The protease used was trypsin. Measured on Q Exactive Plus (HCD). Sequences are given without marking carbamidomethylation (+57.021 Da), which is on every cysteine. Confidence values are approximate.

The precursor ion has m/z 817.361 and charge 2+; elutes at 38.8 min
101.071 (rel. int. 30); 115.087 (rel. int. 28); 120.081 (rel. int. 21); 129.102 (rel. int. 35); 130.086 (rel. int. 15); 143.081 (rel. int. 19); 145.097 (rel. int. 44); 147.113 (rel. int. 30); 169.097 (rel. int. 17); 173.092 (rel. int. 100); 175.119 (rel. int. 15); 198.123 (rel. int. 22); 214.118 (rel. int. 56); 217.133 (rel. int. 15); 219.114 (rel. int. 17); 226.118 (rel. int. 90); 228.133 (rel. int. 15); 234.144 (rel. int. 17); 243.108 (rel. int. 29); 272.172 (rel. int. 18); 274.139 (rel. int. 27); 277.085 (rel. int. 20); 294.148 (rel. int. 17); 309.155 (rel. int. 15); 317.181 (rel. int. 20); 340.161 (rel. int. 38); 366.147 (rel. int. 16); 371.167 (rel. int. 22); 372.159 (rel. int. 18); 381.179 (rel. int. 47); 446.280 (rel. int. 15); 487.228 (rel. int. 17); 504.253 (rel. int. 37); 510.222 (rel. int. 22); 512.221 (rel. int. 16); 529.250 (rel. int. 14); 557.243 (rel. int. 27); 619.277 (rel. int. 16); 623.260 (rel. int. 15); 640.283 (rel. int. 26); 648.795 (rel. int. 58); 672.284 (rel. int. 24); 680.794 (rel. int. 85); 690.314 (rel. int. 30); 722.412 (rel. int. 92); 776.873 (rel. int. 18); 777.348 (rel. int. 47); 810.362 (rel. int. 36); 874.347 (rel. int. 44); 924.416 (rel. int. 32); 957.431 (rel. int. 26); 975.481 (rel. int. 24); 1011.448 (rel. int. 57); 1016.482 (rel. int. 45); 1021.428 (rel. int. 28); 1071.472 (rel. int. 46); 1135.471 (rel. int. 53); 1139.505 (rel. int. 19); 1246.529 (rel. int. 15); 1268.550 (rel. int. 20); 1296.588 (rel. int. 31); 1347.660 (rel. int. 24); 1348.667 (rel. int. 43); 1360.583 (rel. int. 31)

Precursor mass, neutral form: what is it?
1632.707 Da, i.e. (m/z − 1.00728) × 2.

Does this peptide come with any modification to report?
Yes, namely oxidation on M13.

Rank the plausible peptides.
TATPQNFSNYESM[+15.9949]K, near certain, 99%

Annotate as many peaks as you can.
b2 173.092
y11 2+ 680.794
y11-CH4SO 2+ 648.795
y9 1135.471
y3 381.179
y9-CH4SO 1071.472
a2 145.097
internal PQN 340.161
y7-CH4SO 810.362
y1-H2O 129.102
y11 1360.583
y11-CH4SO 1296.588
Imm-Q 101.071
y1 147.113
y8 1021.428
b3 274.139
y8-CH4SO 957.431
y11-NH3 2+ 672.284
y4 510.222
Imm-F 120.081
y3-CH4SO 317.181
y2 294.148
internal PQNF 487.228
y1-NH3 130.086
y10-H2O 2+ 623.260

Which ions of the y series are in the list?
y1, y2, y3, y4, y8, y9 and y11.

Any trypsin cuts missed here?
Count: 0.